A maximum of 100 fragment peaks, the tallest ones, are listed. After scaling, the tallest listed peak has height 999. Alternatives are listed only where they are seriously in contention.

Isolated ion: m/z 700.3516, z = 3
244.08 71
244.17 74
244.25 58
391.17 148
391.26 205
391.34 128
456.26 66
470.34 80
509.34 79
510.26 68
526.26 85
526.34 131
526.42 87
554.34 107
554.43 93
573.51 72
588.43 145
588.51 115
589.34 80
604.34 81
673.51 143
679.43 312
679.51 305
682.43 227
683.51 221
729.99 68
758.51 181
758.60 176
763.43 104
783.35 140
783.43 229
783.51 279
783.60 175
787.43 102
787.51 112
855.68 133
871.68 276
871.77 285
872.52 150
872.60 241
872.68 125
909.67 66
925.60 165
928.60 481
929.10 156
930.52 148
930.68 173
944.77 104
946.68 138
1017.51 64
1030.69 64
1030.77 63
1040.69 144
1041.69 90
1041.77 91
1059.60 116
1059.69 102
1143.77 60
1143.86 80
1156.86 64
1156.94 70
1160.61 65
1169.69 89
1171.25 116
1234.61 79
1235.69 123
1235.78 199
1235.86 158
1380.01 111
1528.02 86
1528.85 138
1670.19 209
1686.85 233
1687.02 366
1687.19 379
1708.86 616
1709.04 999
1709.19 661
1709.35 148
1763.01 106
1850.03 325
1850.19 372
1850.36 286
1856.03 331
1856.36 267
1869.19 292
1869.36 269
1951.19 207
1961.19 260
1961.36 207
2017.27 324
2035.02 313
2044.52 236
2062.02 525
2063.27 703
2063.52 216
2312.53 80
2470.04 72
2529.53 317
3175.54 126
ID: QGNIIAVEQSEFTQYFPK
Estimated confidence: 90%
Modifications: none
Molecular formula: C96H143N23O30
Calculated mass: 2098.0371 Da
Error: -2.0 ppm
Bonds covered: 9 of 17
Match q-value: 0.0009
Protein match: Glycerol kinase (glpK, Q6MTY7)
Protein positions: 26-43
Residues whose order the peaks leave open: Q1-I4, A6-S10, P17-K18
Fragment annotation: 244.17 = y2, 391.26 = y3, 554.34 = y4, 682.43 = y5, 783.51 = y6, 930.68 = y7, 1059.60 = y8, 787.51 = y13++, 1687.19 = y14, 526.34 = b5, 1040.69 = b10, 1169.69 = b11, 1709.04 = b15, 1856.03 = b16, 928.60 = b16++, 509.34 = b5-NH3, 679.43 = b7-NH3, 1528.02 = b14-H2O, 1041.69 = b10 iso1

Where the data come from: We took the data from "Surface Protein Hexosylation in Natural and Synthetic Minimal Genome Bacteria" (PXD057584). Species listed for the study: Mycoplasmoides genitalium G37 and Mycoplasma mycoides subsp. capri str. GM12. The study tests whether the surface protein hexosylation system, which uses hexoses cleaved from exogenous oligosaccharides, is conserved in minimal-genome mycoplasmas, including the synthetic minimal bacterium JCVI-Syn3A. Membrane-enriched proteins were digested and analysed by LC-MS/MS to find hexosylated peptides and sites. Proteins were subjected to digestion with trypsin. The mass spectrometer was LTQ Orbitrap Velos Pro. MS2 resolution: low (0.5 m/z tolerance).